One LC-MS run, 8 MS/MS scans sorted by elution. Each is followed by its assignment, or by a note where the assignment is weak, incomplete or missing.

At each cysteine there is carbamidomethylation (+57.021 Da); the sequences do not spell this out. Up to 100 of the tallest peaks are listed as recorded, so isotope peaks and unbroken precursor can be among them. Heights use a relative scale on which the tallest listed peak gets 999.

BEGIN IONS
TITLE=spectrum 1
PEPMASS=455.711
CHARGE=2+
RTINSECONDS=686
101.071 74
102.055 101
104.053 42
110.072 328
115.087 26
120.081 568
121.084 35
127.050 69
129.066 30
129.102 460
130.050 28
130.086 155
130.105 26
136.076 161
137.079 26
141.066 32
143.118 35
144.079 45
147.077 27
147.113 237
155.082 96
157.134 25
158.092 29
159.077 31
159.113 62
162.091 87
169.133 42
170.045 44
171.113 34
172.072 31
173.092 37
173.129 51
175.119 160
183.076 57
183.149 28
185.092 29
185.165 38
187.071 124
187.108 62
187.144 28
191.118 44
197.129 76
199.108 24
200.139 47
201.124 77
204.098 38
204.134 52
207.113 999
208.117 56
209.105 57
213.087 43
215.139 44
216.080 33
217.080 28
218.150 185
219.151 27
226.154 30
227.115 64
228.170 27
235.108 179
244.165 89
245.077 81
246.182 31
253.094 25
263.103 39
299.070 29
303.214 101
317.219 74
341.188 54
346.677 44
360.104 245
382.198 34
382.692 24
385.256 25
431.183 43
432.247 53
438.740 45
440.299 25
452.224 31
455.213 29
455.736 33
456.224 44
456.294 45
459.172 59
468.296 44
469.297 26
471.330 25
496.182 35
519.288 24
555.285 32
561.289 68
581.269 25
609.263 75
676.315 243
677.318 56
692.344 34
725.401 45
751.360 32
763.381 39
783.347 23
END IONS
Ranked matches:
1) SFDEDVAK: 0.99
Modifications: none | Observed mass: 909.407 Da | Termini: one end was not made by the enzyme | Order not shown by the fragments: S1-F2
Labelled peaks: 102.055 (Imm-E), 120.081 (Imm-F), 121.084 (Imm-F 13C), 129.102 (y1-H2O), 130.086 (y1-NH3), 130.105 (y1-H2O 13C), 147.113 (y1), 200.139 (y2-H2O), 201.124 (y2-NH3), 207.113 (a2), 208.117 (a2 13C), 218.150 (y2), 235.108 (b2), 317.219 (y3), 360.104 (int(DED)), 432.247 (y4), 459.172 (int(DEDV)), 561.289 (y5), 676.315 (y6), 677.318 (y6 13C)

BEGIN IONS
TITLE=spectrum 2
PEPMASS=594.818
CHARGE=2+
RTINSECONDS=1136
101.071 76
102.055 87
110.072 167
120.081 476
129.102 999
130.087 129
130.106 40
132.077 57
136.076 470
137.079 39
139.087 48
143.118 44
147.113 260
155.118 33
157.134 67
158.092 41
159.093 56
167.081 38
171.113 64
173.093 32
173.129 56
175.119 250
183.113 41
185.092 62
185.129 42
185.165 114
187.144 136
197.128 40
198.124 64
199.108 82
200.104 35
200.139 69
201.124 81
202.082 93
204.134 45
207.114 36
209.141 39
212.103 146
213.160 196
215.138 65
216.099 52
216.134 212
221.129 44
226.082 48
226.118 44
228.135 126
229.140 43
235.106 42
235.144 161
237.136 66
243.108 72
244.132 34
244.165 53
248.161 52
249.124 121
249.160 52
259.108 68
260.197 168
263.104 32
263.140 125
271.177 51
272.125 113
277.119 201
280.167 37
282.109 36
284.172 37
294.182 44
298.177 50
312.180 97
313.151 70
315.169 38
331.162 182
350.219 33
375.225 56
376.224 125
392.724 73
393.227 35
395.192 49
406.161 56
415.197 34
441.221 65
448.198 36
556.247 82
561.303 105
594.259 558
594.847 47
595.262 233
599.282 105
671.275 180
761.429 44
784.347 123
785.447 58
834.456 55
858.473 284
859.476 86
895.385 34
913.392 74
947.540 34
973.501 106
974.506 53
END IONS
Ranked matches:
1) SKDPSIWDLK: 0.99
Modifications: none | Observed mass: 1187.621 Da | Termini: one end was not made by the enzyme | Order not shown by the fragments: S1-K2, P4-I6
Labelled peaks: 129.102 (y1-H2O), 130.087 (y1-NH3), 130.106 (y1-H2O 13C), 147.113 (y1), 159.093 (Imm-W), 198.124 (b2-H2O), 199.108 (b2-NH3), 216.134 (b2), 249.124 (b5-H2O²⁺), 260.197 (y2), 280.167 (int(PSI-H2O)), 298.177 (int(PSI)), 313.151 (b3-H2O), 331.162 (b3), 375.225 (y3), 415.197 (int(IWD)), 561.303 (y4), 599.282 (int(PSIWD)), 858.473 (y7), 859.476 (y7 13C), 973.501 (y8), 974.506 (y8 13C)

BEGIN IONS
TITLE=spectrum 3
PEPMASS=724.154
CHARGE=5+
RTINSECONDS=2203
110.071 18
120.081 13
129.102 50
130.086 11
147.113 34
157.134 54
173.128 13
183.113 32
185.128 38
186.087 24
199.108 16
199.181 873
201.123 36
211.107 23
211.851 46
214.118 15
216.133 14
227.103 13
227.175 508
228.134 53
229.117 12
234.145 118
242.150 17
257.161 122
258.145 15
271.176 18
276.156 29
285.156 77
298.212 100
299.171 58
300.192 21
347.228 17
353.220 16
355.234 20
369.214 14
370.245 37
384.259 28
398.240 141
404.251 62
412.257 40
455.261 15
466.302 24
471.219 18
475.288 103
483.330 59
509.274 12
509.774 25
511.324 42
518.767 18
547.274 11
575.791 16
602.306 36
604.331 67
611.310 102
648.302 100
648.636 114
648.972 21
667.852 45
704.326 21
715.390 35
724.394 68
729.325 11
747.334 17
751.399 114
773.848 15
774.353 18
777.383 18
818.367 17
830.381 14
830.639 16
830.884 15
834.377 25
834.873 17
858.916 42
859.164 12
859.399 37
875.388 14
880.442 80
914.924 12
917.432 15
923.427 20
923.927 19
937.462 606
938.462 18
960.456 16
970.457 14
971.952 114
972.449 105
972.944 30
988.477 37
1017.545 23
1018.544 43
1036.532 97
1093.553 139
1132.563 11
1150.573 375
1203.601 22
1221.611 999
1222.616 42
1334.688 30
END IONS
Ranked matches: not identified
Observed mass: 3615.734 Da

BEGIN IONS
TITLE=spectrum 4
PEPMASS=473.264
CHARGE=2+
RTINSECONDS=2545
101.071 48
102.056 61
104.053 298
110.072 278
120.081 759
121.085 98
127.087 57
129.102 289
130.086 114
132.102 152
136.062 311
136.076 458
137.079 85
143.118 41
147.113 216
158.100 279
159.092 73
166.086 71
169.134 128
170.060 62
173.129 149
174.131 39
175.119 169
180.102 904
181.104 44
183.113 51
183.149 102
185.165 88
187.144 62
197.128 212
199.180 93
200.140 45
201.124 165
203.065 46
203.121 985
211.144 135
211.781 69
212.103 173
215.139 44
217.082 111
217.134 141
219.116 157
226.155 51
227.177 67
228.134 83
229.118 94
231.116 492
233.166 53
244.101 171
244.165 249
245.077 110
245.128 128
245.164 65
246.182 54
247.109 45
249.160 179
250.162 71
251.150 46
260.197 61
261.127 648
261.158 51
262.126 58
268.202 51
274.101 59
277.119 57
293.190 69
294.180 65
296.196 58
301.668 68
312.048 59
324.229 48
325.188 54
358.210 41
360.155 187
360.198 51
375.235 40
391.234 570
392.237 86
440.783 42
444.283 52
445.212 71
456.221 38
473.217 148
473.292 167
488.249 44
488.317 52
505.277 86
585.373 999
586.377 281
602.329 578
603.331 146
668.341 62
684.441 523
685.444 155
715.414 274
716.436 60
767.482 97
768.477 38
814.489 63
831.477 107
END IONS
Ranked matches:
1) MVIPNPFK: 0.99
Modifications: none | Observed mass: 944.513 Da | Termini: one end was not made by the enzyme | Order not shown by the fragments: none
Labelled peaks: 104.053 (Imm-M), 120.081 (Imm-F), 121.085 (Imm-F 13C), 129.102 (y1-H2O), 130.086 (y1-NH3), 147.113 (y1), 203.121 (a2), 231.116 (b2), 294.180 (y2), 301.668 (y5²⁺), 325.188 (int(IPN)), 358.210 (y6²⁺), 391.234 (y3), 392.237 (y3 13C), 456.221 (int(PNPF)), 488.249 (y4-NH3), 505.277 (y4), 602.329 (y5), 603.331 (y5 13C), 715.414 (y6), 814.489 (y7)

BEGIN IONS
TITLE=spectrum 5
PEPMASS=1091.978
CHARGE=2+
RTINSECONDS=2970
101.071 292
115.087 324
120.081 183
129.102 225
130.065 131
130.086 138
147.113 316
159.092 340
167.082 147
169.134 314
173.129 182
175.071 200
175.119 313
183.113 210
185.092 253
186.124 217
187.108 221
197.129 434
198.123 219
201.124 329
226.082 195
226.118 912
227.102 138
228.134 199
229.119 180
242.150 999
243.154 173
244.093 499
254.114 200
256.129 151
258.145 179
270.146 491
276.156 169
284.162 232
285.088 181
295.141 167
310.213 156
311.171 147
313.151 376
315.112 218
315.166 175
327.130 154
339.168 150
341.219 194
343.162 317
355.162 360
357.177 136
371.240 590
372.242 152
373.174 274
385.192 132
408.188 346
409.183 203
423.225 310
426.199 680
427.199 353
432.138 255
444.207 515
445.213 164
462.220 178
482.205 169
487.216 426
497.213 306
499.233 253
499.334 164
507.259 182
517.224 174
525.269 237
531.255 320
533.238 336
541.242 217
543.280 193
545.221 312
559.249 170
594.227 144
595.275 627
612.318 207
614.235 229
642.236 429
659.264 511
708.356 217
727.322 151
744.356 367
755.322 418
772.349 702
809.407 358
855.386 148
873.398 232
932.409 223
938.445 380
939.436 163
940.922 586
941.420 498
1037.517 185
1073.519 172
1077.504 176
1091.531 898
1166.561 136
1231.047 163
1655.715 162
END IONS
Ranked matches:
1) WDPQSNCQEVETLGDFEK as its M+1 isotope: 0.99
Modifications: only the fixed ones | Observed mass: 2181.941 Da (M+1 peak) | Order not shown by the fragments: W1-D2, P3-Q4, S5-Q8, G14-D15
Labelled peaks: 101.071 (Imm-Q), 120.081 (Imm-F), 129.102 (y1-H2O), 130.086 (y1-NH3), 147.113 (y1), 159.092 (Imm-W), 258.145 (y2-H2O), 276.156 (y2), 423.225 (y3), 595.275 (y5), 708.356 (y6), 809.407 (y7), 932.409 (y16-NH3²⁺), 938.445 (y8), 940.922 (y16²⁺), 941.420 (y16²⁺ 13C), 1037.517 (y9), 1166.561 (y10), 1655.715 (y14)

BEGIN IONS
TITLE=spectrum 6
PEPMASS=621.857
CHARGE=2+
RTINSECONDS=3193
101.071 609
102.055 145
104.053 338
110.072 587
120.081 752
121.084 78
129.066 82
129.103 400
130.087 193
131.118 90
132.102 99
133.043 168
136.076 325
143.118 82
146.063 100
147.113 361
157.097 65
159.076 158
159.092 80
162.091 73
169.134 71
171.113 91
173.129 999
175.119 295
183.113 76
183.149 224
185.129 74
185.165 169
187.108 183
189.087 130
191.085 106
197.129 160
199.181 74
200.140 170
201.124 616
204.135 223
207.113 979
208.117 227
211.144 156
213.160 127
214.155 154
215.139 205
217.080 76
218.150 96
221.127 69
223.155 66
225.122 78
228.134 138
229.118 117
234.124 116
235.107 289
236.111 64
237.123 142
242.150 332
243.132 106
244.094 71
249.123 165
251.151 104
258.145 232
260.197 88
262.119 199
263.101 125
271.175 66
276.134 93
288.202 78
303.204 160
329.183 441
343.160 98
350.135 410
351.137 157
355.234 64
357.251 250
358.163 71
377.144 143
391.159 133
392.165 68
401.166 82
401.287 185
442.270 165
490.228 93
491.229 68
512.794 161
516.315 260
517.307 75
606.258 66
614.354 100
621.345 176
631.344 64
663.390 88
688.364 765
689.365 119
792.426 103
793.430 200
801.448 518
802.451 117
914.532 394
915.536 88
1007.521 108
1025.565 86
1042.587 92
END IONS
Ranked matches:
1) SLQLIGDDLIR: 0.99
Modifications: none | Observed mass: 1241.699 Da | Termini: one end was not made by the enzyme | Order not shown by the fragments: S1-L2
Labelled peaks: 101.071 (Imm-Q), 173.129 (a2), 175.119 (y1), 183.113 (b2-H2O), 201.124 (b2), 271.175 (y2-NH3), 288.202 (y2), 329.183 (b3), 355.234 (int(LQL)), 401.166 (int(IGDD)), 401.287 (y3), 442.270 (b4), 512.794 (y9-H2O²⁺), 516.315 (y4), 631.344 (y5), 688.364 (y6), 689.365 (y6 13C), 801.448 (y7), 802.451 (y7 13C), 914.532 (y8), 915.536 (y8 13C), 1025.565 (y9-NH3), 1042.587 (y9)

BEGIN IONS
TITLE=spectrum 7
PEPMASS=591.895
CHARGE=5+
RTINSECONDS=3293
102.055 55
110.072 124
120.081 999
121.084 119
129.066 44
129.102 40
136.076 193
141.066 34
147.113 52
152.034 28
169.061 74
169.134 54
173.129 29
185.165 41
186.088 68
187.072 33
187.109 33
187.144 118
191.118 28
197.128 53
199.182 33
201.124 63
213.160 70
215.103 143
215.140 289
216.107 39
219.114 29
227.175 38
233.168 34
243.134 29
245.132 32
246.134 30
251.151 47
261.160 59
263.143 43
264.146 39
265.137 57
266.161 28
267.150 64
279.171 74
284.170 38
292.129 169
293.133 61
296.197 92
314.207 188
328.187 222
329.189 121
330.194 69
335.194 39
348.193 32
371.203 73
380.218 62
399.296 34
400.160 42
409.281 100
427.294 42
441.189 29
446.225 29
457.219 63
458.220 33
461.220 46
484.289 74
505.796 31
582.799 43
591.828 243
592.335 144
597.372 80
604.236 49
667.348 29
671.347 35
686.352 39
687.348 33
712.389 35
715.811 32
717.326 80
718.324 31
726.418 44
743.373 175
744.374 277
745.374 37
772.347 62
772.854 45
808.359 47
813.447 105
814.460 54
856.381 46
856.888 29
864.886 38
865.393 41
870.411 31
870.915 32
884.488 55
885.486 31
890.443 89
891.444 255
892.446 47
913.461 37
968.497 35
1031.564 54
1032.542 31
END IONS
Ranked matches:
1) GQD(-h2o)FHIAGESYAGHYIPVFASEILSHK: 0.20
2) GQDFHIAGES(-h2o)YAGHYIPVFASEILSHK: 0.15
Localization is not certain.
Observed mass: 2954.439 Da
Labelled peaks (top candidate): 102.055 (Imm-E), 110.072 (Imm-H), 120.081 (Imm-F), 121.084 (Imm-F 13C), 129.102 (y1-H2O), 136.076 (Imm-Y), 147.113 (y1), 169.061 (b2-NH3), 186.088 (b2), 266.161 (y2-H2O), 267.150 (y2-NH3), 284.170 (y2), 292.129 (int(YAG)), 293.133 (int(YAG) 13C), 296.197 (int(ILS-H2O)), 314.207 (int(ILS)), 371.203 (y3), 484.289 (y4), 597.372 (y5), 726.418 (y6), 808.359 (b8), 813.447 (y7), 856.381 (b16-NH3²⁺), 856.888 (b16-NH3²⁺ 13C), 864.886 (b16²⁺), 865.393 (b16²⁺ 13C), 884.488 (y8), 885.486 (y8 13C), 891.444 (b25³⁺), 1031.564 (y9)

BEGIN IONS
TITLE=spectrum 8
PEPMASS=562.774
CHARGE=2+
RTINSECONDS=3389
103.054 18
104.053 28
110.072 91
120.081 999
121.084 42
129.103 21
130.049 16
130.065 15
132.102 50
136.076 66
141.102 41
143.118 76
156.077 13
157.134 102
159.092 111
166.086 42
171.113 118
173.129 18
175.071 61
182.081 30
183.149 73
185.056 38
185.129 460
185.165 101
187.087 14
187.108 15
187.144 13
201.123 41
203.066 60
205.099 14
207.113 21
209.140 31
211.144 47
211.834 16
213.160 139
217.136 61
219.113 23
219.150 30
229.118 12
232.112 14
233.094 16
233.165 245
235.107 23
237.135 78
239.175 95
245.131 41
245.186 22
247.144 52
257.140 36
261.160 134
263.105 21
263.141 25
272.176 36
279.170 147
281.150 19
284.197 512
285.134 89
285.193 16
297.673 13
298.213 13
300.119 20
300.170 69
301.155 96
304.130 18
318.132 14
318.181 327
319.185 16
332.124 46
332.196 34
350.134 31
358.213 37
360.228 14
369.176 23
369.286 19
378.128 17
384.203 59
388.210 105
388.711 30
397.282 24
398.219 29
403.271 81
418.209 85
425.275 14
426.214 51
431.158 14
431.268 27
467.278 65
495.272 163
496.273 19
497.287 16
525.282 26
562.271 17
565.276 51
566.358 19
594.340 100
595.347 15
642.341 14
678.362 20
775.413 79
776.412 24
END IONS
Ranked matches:
1) DSFPIFHVY: 0.90
Modifications: none | Observed mass: 1123.533 Da | Termini: one end was not made by the enzyme | Order not shown by the fragments: D1-S2
Labelled peaks: 110.072 (Imm-H), 120.081 (Imm-F), 121.084 (Imm-F 13C), 136.076 (Imm-Y), 175.071 (a2), 182.081 (y1), 185.056 (b2-H2O), 203.066 (b2), 263.141 (y2-H2O), 281.150 (y2), 332.124 (b3-H2O), 350.134 (b3), 358.213 (int(FPI)), 384.203 (int(FHV)), 388.210 (y6²⁺), 388.711 (y6²⁺ 13C), 398.219 (int(IFH)), 418.209 (y3), 495.272 (int(PIFH)), 496.273 (int(PIFH) 13C), 497.287 (int(IFHV)), 565.276 (y4), 594.340 (int(PIFHV)), 595.347 (int(PIFHV) 13C), 678.362 (y5), 775.413 (y6), 776.412 (y6 13C)

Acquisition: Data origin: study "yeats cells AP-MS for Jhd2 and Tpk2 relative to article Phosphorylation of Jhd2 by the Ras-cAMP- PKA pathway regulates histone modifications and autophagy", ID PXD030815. Taxon: Saccharomyces cerevisiae. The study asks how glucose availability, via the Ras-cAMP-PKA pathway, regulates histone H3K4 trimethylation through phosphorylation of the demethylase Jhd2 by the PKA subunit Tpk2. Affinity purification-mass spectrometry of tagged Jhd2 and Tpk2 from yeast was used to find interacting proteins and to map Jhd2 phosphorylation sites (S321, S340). Conditions of this sample: material: affinity-purified protein complexes from cell lysate; medium: YPD rich medium; time: grown to OD600 1.0; extract: anti-FLAG or IgG bead affinity purification, on-bead trypsin digest. Enzyme: trypsin. Fragmentation: HCD; instrument: Q Exactive HF.